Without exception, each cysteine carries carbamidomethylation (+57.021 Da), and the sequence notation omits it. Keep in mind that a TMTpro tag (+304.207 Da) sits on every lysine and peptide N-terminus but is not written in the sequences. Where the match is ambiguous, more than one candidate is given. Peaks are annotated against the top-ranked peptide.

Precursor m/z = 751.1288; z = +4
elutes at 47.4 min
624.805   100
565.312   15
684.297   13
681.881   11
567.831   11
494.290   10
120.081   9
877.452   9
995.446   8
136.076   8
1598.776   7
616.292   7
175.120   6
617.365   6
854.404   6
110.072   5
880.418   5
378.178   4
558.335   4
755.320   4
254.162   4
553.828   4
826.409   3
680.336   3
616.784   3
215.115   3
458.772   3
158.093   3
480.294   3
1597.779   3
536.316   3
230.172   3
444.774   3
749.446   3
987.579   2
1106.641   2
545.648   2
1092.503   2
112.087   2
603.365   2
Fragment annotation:
112.087  imm. R-NH3
120.081  imm. F
136.076  imm. Y
158.093  y1-NH3
175.120  y1
215.115  y2-NH3
254.162  internal-PR
378.178  y3-NH3
458.772  b6++
494.290  b7++
558.335  b3-NH3
565.312  y5
567.831  b8++
616.292  y11-NH3++
617.365  b9++
624.805  y11++
680.336  y6
681.881  b10++
684.297  internal-PRDAED
877.452  b13++
880.418  y8
987.579  b7
995.446  y9
Sequences that fit:
  RGGPPFAFVEFEDPRDAEDAVYGR (high, 90%)
Modifications: only the fixed ones
Theoretical neutral mass: 3000.4691 Da
Mass error: +5.7 ppm
Explained intensity: 81%
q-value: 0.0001
Source protein: Serine/arginine-rich splicing factor 1 (Srsf1, Q6PDM2)
Protein's organism: Mus musculus
Stretches of unproven order: R1-F6, F11-D13, P14-R15, A17-E18, A20-G23

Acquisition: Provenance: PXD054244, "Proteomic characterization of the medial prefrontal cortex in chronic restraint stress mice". Derived from Mus musculus. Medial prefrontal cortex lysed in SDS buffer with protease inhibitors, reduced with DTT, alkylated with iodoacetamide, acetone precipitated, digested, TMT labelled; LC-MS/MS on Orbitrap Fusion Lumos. Conditions of this sample: material: medial prefrontal cortex. For digestion, trypsin was used. Source instrument: Orbitrap Fusion Lumos.